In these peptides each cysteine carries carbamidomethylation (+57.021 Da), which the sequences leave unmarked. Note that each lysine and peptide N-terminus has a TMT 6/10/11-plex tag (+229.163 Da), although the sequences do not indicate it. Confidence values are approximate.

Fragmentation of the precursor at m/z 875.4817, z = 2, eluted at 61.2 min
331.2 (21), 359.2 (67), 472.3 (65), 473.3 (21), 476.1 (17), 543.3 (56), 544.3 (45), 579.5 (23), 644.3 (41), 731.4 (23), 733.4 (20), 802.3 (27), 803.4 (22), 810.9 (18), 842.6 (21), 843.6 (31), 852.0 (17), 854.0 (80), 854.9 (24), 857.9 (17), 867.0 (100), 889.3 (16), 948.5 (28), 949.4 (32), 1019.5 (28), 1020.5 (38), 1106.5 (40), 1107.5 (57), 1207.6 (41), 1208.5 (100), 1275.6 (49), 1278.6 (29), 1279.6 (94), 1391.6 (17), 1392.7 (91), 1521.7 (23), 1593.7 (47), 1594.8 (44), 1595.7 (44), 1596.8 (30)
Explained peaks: y(4) (476.1), y(7) +SAV (733.4), y(9) +SQ (948.5), y(10) +A (1019.5), y(11) +S (1106.5), y(12) +T (1207.6), y(13) +A (1278.6), y(14) +L (1391.6), b(1) +E (359.2), b(2) +L (472.3), b(3) +A (543.3), b(4) +T (644.3), b(5) +S (731.4), b(6) +A (802.3), b(7) +S (889.3), a(1) (331.2), b(2) isotope (473.3)
Top hit: ELATSASQSAVSTLR
Assignment confidence: 99%
Calculated monoisotopic mass: 1748.9471 Da; Precursor mass error: +1.0 ppm; Backbone bonds with an ion: 9 of 14; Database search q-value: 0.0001; From protein: Laminin subunit alpha-1 (LAMA1, P25391); Location: 2013-2027; Organism: Homo sapiens

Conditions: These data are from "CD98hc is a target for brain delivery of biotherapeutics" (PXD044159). In terms of species, the sample is from Homo sapiens. Digestion: trypsin. The instrument was Orbitrap Fusion, and the fragmentation method was CID. Fragments were measured at unit resolution, so match them within 0.5 m/z.